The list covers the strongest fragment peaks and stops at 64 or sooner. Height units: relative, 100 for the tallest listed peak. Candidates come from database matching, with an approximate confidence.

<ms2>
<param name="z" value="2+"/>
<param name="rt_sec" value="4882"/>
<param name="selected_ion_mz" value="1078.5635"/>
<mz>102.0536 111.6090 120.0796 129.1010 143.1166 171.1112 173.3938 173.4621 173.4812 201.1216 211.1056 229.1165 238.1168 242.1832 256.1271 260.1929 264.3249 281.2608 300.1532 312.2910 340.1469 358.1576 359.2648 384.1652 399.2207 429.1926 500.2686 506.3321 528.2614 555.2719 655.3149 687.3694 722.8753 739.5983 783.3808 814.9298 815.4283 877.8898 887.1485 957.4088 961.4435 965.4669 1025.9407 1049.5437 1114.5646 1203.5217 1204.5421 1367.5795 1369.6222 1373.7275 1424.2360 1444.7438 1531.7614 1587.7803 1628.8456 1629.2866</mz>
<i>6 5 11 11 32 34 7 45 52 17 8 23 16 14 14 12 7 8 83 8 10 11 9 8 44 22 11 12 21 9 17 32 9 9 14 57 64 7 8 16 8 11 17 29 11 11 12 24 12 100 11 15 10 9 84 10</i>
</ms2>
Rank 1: AVEVEPSAPNLNTNDVFVLK
Confidence: highly likely
Chemical formula: C96H154N24O32 | Precursor mass error: -1.7 ppm | Matched intensity: 66% | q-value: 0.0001 | Precursor neutral mass: 2155.112 Da
Assigned peaks:
imm(E): 102.0536
imm(F): 120.0796
y1-H2O: 129.1010
a2: 143.1166
b2: 171.1112
int VE-CO: 201.1216
int VE-H2O: 211.1056
int VE: 229.1165
int PSA-H2O: 238.1168
y2-H2O: 242.1832
int PSA: 256.1271
y2: 260.1929
b3: 300.1532
int EVE-H2O: 340.1469
int EVE: 358.1576
y3: 359.2648
b4: 399.2207
a5: 500.2686
y4: 506.3321
b5: 528.2614
y12^2: 687.3694
b8: 783.3808
y15^2: 814.9298
y15^2 iso1: 815.4283
y9: 1049.5437
y12: 1373.7275
y15: 1628.8456

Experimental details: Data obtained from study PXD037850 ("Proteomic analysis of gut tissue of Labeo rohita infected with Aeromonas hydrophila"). Origin (species): Labeo rohita. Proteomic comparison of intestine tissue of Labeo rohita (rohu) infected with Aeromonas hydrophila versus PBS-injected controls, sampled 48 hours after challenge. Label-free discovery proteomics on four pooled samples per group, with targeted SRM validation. Recorded for this sample: material: intestine tissue; treatment: vehicle (PBS injection); time: 48 hours post infection. Enzyme: trypsin. Acquisition: HCD on Orbitrap Fusion.